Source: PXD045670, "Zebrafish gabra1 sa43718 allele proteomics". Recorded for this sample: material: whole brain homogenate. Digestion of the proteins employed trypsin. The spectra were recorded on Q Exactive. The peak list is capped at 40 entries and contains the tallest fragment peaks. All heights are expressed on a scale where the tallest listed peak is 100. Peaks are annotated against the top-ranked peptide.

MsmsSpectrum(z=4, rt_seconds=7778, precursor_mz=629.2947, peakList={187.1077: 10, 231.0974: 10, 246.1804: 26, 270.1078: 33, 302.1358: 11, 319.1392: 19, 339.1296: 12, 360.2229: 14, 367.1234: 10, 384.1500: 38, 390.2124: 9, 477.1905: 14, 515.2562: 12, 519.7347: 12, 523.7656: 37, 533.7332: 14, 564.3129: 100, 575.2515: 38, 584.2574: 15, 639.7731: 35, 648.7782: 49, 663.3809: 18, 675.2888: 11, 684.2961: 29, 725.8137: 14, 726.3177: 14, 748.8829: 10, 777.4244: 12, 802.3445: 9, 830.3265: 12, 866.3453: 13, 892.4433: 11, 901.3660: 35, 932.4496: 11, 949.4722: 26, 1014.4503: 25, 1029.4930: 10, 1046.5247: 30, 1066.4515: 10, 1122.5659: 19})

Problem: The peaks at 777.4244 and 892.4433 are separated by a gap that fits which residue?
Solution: Observed 115.0189, residue mass 115.0269, matched to aspartate (D).

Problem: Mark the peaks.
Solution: 246.1804 = y2 +VK, 360.2229 = y3 +N, 564.3129 = y5 +GF, 663.3809 = y6 +V, 777.4244 = y7 +N, 892.4433 = y8 +D, 949.4722 = y9 +G, 1046.5247 = y10 +P, 523.7656 = y10(2+), 187.1077 = b2 +SV, 866.3453 = b7, 477.1905 = b8(2+) +S, 1066.4515 = b9 +L, 533.7332 = b9(2+), 584.2574 = b10(2+) +T, 648.7782 = b11(2+) +E, 684.2961 = b12(2+) +A, 932.4496 = y9-17, 1029.4930 = y10-17, 515.2562 = y10-17(2+), 802.3445 = b7-64, 575.2515 = b10-18(2+), 639.7731 = b11-18(2+), 675.2888 = b12-18(2+), 725.8137 = b13-18(2+), 231.0974 = internal-TE, 270.1078 = internal-PGD, 302.1358 = internal-TEA, 319.1392 = internal-GFN, 384.1500 = internal-PGDN, 726.3177 = b13-18(2+)+i

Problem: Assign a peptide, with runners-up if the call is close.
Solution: SVEM(ox)HHESLTEATPGDNVGFNVK [99%]

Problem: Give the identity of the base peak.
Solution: Identity of m/z 564.3129: y5 - the last 5 residues (GFNVK), charge 1+.

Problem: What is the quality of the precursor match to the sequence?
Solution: Calculated m/z: 629.2946; error: +0.2 ppm.

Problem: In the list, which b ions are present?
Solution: b2, b7, b8, b9, b10, b11 and b12.

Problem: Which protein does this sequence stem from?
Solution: Elongation factor 1-alpha (eef1a, Q92005), residues 291 to 313.